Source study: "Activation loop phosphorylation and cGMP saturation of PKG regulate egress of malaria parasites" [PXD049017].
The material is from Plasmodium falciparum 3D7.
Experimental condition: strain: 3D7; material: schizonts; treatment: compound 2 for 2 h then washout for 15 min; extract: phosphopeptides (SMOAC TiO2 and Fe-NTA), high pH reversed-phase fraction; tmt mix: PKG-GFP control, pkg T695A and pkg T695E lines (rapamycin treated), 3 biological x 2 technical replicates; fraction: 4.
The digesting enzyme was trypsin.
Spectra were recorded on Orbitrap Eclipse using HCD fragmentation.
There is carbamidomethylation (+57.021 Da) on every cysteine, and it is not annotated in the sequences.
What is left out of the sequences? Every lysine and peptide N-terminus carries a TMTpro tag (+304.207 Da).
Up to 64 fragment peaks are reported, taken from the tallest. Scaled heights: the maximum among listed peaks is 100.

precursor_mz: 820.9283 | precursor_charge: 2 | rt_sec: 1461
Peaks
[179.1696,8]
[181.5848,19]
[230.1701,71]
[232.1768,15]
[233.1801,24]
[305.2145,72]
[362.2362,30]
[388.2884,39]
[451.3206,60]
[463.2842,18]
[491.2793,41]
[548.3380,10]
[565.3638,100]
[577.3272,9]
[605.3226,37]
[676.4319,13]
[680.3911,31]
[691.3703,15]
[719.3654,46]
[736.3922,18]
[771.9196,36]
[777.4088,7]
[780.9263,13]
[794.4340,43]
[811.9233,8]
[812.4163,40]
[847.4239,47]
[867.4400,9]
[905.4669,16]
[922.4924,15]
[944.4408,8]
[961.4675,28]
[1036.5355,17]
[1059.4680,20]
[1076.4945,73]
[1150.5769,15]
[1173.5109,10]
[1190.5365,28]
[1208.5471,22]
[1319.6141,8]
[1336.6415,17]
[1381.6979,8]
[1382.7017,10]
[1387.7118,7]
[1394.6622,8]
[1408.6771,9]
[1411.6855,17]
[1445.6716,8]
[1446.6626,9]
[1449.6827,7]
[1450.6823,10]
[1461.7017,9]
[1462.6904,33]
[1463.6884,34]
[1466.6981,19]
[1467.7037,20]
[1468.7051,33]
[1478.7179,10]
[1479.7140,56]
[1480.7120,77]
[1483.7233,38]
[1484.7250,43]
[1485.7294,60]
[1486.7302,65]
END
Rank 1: GENNQNDNK
Estimated probability: 99%
Alternative assignments: none
PTMs: only the fixed ones
Molecular formula: C54[13C]14H111N17[15N]4O25
Precursor error: +0.6 ppm
Bond coverage: 8 of 8
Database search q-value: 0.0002
From protein: Methionine aminopeptidase 2 (PF3D7_1434600, Q8ILB8)
Organism: Plasmodium falciparum
Observed mass: 1639.842 Da
Peak annotations: 305.2145 whole tag, 362.2362 b1, 451.3206 y1, 463.2842 a2, 491.2793 b2, 548.3380 y2-NH3, 565.3638 y2, 577.3272 a3, 605.3226 b3, 680.3911 y3, 691.3703 a4, 719.3654 b4, 777.4088 y4-NH3, 794.4340 y4, 811.9233 p-H2O++, 812.4163 p-NH3++, 847.4239 b5, 905.4669 y5-NH3, 922.4924 y5, 944.4408 b6-NH3, 961.4675 b6, 1036.5355 y6, 1059.4680 b7-NH3, 1076.4945 b7, 1150.5769 y7, 1173.5109 b8-NH3, 1190.5365 b8